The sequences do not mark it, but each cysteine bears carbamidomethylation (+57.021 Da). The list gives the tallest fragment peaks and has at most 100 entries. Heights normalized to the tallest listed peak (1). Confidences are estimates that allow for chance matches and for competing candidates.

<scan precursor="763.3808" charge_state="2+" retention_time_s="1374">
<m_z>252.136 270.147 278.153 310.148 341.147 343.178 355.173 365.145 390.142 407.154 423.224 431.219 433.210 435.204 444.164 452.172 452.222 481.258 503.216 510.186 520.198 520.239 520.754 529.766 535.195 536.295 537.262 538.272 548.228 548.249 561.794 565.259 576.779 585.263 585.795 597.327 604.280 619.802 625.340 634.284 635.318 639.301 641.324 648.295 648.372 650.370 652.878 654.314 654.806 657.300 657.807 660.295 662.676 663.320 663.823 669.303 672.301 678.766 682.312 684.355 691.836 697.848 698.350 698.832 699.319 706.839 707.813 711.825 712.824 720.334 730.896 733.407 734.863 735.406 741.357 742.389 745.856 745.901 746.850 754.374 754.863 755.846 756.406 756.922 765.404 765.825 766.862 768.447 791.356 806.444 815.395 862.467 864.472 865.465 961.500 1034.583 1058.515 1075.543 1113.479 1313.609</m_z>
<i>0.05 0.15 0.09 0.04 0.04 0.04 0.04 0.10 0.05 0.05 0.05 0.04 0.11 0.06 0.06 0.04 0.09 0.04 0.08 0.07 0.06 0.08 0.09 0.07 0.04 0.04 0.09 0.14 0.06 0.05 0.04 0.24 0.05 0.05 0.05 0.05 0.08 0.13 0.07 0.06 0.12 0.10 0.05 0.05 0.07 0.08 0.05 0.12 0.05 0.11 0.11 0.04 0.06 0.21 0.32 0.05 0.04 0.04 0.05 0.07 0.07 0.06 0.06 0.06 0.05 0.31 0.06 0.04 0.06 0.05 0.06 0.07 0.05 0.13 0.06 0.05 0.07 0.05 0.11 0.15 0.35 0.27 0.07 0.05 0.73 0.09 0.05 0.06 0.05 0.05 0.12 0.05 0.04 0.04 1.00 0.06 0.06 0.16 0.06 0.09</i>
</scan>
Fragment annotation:
278.153  y2 +MK
648.372  y5 +LKE
735.406  y6 +S
961.500  y8 +PE
481.258  y8++
1075.543  y9 +N
538.272  y9++
619.802  y10++ +Y
663.320  y11++ +S
706.839  y12++ +S
565.259  b5
791.356  b7 +PE
1058.515  y9-NH3
529.766  y9-NH3++
654.314  y11-H2O++
654.806  y11-NH3++
270.147  b3-H2O
433.210  b4-H2O
548.228  b5-NH3
537.262  a5
754.374  prec-H2O++
754.863  prec-NH3++
341.147  int(NPE)
365.145  int(SYN)
684.355  int(PESLKE)
663.823  y11++ isotope
Matches:
1. LSSYNPESLKEMK, 99%
Modifications: none; Molecular formula: C66H108N16O23S; Calculated mass: 1524.7494 Da; Mass error: -1.5 ppm; Share of listed intensity explained: 45%; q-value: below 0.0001; Order taken from the database: P6-E7, L9-E11, M12-K13

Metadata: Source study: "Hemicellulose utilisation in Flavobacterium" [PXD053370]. Sampled organism(s): Flavobacterium sp. F52. Sample details: strain: DSM2064 (UW101); material: whole cells; medium: minimal A medium with glucose. Digest: trypsin. Instrument = Orbitrap Fusion.